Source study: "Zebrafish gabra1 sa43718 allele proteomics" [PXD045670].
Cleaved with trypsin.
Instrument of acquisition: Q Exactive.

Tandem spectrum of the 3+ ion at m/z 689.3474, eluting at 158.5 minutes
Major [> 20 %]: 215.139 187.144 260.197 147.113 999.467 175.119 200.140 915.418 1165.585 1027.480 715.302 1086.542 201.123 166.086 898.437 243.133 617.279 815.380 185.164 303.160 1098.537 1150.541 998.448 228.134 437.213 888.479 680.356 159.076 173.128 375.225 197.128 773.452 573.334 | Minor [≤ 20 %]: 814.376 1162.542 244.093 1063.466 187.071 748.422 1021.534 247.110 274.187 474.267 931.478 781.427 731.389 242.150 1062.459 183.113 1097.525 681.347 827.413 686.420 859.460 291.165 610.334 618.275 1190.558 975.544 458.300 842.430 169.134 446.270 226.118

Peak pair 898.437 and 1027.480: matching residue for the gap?
The step is 129.043; glutamate (E) has residue mass 129.043 and matches it.

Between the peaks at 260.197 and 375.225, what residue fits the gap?
Measured gap 115.028 versus residue mass 115.027: a match to aspartate (D).

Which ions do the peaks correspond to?
y1+ +K at 147.11, y2+ +I at 260.20, y3+ +D at 375.23, y6+ +M(+15.99)LL at 748.42, b2+ +AD at 187.07, b8+ at 898.44, b9+ +E at 1027.48, y7-NH3+ at 859.46, y8-CH4SO+ at 975.54, y8-H2O+ at 1021.53, y15-H2O++ at 931.48, a2+ at 159.08

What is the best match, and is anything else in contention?
1. ADLERQGQEYQM(+15.99)LLDIK [confident]

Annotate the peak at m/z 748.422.
You are looking at y6+ at m/z 748.422, which corresponds to the last 6 residues (MLLDIK), charge 1+.

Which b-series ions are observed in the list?
b2, b8 and b9.